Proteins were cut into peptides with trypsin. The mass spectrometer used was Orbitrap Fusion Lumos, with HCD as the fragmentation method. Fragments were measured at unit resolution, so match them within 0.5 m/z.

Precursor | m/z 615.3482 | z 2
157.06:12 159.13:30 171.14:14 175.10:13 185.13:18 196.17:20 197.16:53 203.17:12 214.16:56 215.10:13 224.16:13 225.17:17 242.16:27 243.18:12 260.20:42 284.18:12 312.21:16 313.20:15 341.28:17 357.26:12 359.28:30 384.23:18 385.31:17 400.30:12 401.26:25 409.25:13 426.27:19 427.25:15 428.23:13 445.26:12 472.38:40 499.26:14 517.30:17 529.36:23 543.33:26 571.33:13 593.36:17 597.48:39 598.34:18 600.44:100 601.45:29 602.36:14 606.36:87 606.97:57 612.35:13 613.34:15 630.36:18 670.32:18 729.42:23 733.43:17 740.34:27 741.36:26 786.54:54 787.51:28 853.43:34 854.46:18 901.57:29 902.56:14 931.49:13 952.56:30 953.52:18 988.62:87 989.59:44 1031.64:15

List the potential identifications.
{"QLSDWGAIVIK": "firm"}

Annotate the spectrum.
159.13 -> imm. W | 214.16 -> a2 | 224.16 -> b2-H2O | 225.17 -> b2-NH3 | 242.16 -> b2 | 260.20 -> y2 | 312.21 -> b3-NH3 | 341.28 -> y3-H2O | 359.28 -> y3 | 426.27 -> b4-H2O | 472.38 -> y4 | 543.33 -> y5 | 600.44 -> y6 | 601.45 -> y6 isotope | 606.36 -> prec-H2O++ | 612.35 -> b5-H2O | 613.34 -> b5-NH3 | 630.36 -> b5 | 670.32 -> b6-NH3 | 740.34 -> b7-H2O | 786.54 -> y7 | 787.51 -> y7 isotope | 853.43 -> b8-H2O | 901.57 -> y8 | 902.56 -> y8 isotope | 952.56 -> b9-H2O | 988.62 -> y9 | 989.59 -> y9 isotope

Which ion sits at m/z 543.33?
m/z: 543.33 | Ion: y5 | Description: the last 5 residues (AIVIK), charge 1+

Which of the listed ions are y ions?
y2, y3, y4, y5, y6, y7, y8 and y9.

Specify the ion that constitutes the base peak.
It is y6 at m/z 600.44: the last 6 residues (GAIVIK), charge 1+.

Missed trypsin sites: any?
It has none.